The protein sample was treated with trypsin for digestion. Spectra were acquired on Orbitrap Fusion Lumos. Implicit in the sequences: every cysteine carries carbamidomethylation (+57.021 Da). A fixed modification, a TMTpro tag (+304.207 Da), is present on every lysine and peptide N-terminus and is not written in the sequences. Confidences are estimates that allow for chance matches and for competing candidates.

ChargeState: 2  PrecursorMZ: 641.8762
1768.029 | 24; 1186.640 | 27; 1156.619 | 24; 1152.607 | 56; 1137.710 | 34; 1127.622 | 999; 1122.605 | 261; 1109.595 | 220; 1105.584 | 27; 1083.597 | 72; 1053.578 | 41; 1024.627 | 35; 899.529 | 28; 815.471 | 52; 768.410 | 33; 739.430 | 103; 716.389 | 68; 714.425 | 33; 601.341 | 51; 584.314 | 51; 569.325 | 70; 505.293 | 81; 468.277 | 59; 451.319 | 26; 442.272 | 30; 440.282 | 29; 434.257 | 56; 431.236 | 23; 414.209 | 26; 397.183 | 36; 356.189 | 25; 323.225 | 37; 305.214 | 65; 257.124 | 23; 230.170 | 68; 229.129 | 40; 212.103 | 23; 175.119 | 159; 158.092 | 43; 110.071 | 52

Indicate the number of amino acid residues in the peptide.
It has 9 residues.

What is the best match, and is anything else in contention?
YTIGLGQAR
P(correct): 99%

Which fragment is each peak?
175.119 is y1, 739.430 is b4, 569.325 is b2, 305.214 is whole tag, 468.277 is b1, 815.471 is y8, 584.314 is y6-NH3, 601.341 is y6, 158.092 is y1-NH3, 229.129 is y2-NH3, 714.425 is y7, 440.282 is a1, 414.209 is y4-NH3, 356.189 is internal GLGQ, 431.236 is y4, 257.124 is internal GQA
Further peaks fit a co-eluting peptide: KGTELLLQQER/3 at m/z 641.72, with 899.529 is y7, 1024.627 is b4, 1137.710 is b5, 1186.640 is y10